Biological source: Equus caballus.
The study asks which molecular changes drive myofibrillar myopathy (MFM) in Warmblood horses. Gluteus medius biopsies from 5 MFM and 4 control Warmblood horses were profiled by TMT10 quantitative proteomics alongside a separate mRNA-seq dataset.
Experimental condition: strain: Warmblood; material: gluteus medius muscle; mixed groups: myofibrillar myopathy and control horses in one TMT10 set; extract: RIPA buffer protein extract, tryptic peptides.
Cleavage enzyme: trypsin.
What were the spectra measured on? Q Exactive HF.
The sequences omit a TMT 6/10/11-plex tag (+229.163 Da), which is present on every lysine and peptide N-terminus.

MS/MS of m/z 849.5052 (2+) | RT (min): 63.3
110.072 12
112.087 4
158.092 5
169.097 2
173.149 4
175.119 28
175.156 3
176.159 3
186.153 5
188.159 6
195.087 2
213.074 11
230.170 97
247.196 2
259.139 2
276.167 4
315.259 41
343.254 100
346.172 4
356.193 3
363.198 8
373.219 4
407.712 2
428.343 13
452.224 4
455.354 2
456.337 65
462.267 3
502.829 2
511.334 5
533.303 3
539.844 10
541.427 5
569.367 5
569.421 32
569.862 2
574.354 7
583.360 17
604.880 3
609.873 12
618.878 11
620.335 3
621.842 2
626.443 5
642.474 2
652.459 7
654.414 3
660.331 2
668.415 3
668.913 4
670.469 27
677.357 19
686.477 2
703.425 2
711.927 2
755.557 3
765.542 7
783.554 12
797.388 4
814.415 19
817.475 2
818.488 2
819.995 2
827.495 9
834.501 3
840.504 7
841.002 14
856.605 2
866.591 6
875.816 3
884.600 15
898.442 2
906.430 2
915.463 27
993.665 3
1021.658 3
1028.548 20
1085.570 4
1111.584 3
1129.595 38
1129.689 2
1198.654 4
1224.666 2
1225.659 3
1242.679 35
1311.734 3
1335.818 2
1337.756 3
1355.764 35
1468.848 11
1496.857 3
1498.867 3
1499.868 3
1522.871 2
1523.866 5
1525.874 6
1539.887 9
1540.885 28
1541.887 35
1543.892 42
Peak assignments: 175.12 -> y1 +R, 276.17 -> y2 +T, 363.20 -> y3 +S, 462.27 -> y4 +V, 533.30 -> y5 +A, 620.34 -> y6 +S, 677.36 -> y7 +G, 814.42 -> y8 +H, 407.71 -> y8^2, 915.46 -> y9 +T, 1028.55 -> y10 +L, 1129.60 -> y11 +T, 1242.68 -> y12 +L, 621.84 -> y12^2, 1355.76 -> y13 +I, 343.25 -> b1 +L, 456.34 -> b2 +I, 569.42 -> b3 +L, 670.47 -> b4 +T, 783.55 -> b5 +L, 884.60 -> b6 +T, 1021.66 -> b7 +H, 511.33 -> b7^2, 539.84 -> b8^2 +G, 583.36 -> b9^2 +S, 618.88 -> b10^2 +A, 1335.82 -> b11 +V, 668.42 -> b11^2, 711.93 -> b12^2 +S, 158.09 -> y1-NH3, 259.14 -> y2-NH3, 346.17 -> y3-NH3, 660.33 -> y7-NH3, 797.39 -> y8-NH3, 898.44 -> y9-NH3, 1111.58 -> y11-H2O, 1224.67 -> y12-H2O, 1225.66 -> y12-NH3, 1337.76 -> y13-H2O, 652.46 -> b4-H2O, 765.54 -> b5-H2O, 866.59 -> b6-H2O, 574.35 -> b9-H2O^2, 609.87 -> b10-H2O^2, 315.26 -> a1, 428.34 -> a2, 541.43 -> a3, 642.47 -> a4, 755.56 -> a5, 856.61 -> a6, 993.67 -> a7, 840.50 -> precursor-H2O^2, 841.00 -> precursor-NH3^2, 195.09 -> internal-HG, 110.07 -> H immonium, 112.09 -> R-NH3 immonium, 230.17 -> intact tag, 668.91 -> b11^2 isotope
Likeliest peptide: LILTLTHGSAVSTR
Match confidence: firm, 99%
Modified residues: only the fixed ones
Chemical formula: C72[13C]4H133N20[15N]O22
Monoisotopic mass: 1697.0039 Da
Precursor error: -4.7 ppm
Explained intensity: 76%
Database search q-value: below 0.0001
From protein: Heart-type fatty acid-binding protein (FABP3, Q9XSI5)
Position in protein: 106-119
Residues whose order the peaks leave open: none